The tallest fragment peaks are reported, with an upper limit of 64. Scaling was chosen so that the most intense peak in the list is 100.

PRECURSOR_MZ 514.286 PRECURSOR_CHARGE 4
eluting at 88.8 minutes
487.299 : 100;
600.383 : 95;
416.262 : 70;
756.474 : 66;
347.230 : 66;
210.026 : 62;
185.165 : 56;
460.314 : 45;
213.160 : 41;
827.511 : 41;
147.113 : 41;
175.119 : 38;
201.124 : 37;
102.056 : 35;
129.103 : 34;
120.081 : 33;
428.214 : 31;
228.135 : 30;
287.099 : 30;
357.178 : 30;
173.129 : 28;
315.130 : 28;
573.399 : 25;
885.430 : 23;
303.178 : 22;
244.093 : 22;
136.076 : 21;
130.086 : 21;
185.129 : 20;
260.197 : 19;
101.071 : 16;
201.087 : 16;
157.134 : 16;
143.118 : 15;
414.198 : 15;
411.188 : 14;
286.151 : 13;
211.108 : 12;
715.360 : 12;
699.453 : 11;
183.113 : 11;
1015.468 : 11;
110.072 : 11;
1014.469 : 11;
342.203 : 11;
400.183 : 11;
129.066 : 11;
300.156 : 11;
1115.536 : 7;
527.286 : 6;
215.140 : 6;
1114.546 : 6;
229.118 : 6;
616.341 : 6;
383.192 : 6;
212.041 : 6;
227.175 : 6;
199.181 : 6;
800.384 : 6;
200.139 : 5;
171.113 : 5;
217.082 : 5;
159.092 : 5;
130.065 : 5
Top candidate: VIESTQGLGNDLAGVLALQR
Chance of being right: 0.99
PTMs: none
Chemical formula: C88H152N26O30
Calculated monoisotopic mass: 2053.1168 Da
Matched intensity: 50%
Bonds covered: 12 of 19
Measured neutral mass: 2053.115 Da
Residues whose order the peaks leave open: V1-I2, S4-G7, L8-D11
Peak assignments:
mz,ion
175.12,y(1)
303.18,y(2)
416.26,y(3)
487.30,y(4)
600.38,y(5)
699.45,y(6)
756.47,y(7)
827.51,y(8)
213.16,b(2)
342.20,b(3)
715.36,b(7)
1114.55,b(11)
286.15,y(2)-17
185.17,a(2)
228.14,int GLG
287.10,int GND
300.16,int DLA
357.18,int DLAG
400.18,int LGND
414.20,int NDLA
101.07,Q immonium
102.06,E immonium

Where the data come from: Taxonomy: Homo sapiens. Conditions of this sample: material: kidney tissue; method: LC-MS/MS, Q Exactive HF. Peptides were produced with trypsin as the protease. Precursor fragmentation: HCD.